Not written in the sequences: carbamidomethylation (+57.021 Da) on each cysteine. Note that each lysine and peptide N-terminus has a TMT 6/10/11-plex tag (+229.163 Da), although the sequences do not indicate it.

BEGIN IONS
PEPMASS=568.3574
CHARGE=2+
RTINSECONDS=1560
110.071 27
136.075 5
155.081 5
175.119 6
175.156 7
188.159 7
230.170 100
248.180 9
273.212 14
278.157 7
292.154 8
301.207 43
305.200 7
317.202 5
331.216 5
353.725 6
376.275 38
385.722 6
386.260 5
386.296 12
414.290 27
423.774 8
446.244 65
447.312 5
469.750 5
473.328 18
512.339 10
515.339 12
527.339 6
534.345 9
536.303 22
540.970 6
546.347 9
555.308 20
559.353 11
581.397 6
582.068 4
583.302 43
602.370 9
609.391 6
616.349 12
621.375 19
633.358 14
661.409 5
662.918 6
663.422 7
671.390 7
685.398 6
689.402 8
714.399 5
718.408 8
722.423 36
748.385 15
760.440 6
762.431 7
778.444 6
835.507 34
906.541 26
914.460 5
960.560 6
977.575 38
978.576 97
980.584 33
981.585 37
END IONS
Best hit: AITSSAK
Posterior probability: 0.99
Modifications: only the fixed ones
Calculated mass: 1134.7014 Da
Error: -1.0 ppm
Intensity explained: 37%
Source protein: peptidylprolyl isomerase (FKBP8, A0ABI8AP23)
Precursor neutral mass: 1134.700 Da
Order not shown by the fragments: none
Assigned peaks:
| m/z | ion |
|---|---|
| 376.275 | y1+ |
| 447.312 | y2+ |
| 534.345 | y3+ |
| 621.375 | y4+ |
| 722.423 | y5+ |
| 835.507 | y6+ |
| 301.207 | b1+ |
| 414.290 | b2+ |
| 515.339 | b3+ |
| 602.370 | b4+ |
| 689.402 | b5+ |
| 760.440 | b6+ |
| 671.390 | b5-H2O+ |
| 273.212 | a1+ |
| 386.296 | a2+ |
| 661.409 | a5+ |
| 559.353 | precursor-H2O++ |
| 230.170 | whole tag |

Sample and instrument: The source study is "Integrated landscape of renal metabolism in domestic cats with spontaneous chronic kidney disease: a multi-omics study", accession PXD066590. Organism of origin: Felis catus. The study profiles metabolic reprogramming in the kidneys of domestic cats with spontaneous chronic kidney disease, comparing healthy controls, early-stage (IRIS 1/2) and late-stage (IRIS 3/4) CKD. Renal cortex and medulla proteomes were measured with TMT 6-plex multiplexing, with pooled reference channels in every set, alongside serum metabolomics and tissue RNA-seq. Experimental condition: material: kidney cortex. The protease here was trypsin. The instrument used was Orbitrap Fusion Lumos.